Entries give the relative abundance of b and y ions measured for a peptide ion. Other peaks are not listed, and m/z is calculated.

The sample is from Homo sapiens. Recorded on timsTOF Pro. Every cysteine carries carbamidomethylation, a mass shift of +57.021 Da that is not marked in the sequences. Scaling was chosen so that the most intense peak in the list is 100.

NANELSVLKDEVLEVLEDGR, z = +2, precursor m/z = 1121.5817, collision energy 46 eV
542.257 93 b5
589.294 22 y5
629.289 29 b6
688.362 81 y6
930.489 52 y8
1029.557 100 y9
1213.606 26 b11
1273.627 33 y11

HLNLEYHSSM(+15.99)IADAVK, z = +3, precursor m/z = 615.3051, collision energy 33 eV
454.225 81 b7^2+
497.741 50 b8^2+
541.257 79 b9^2+
607.320 48 b5
616.366 100 y6
619.298 47 y11^2+
740.361 32 y13^2+
763.402 64 y7
764.348 77 b13^2+
770.383 33 b6
797.383 44 y14^2+
850.434 33 y8
907.442 73 b7
937.466 49 y9
994.474 33 b8
1074.525 30 y10
1081.506 29 b9
1237.588 39 y11

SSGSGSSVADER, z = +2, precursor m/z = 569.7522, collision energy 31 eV
490.226 17 y4
589.294 38 y5
676.326 68 y6
763.358 20 y7
820.380 30 y8
907.412 38 y9
964.433 100 y10

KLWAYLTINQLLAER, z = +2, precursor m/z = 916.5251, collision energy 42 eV
375.199 100 y3
428.266 59 b3
499.303 61 b4
601.367 28 y5
662.366 34 b5
729.425 46 y6
775.450 49 b6
843.468 28 y7
876.498 33 b7
956.552 33 y8
989.582 57 b8
1057.600 34 y9
1170.684 40 y10
1333.747 40 y11
1404.785 44 y12

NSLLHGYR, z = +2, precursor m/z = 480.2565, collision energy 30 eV
315.166 41 b3
338.182 58 y2
395.204 78 y3
428.250 70 b4
532.263 100 y4
645.347 57 y5
758.431 61 y6
845.463 57 y7

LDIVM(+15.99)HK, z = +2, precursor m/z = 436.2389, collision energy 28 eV
229.118 56 b2
284.172 55 y2
431.207 59 y3
441.271 36 b4
530.276 27 y4
643.360 100 y5
725.365 37 b6
758.387 71 y6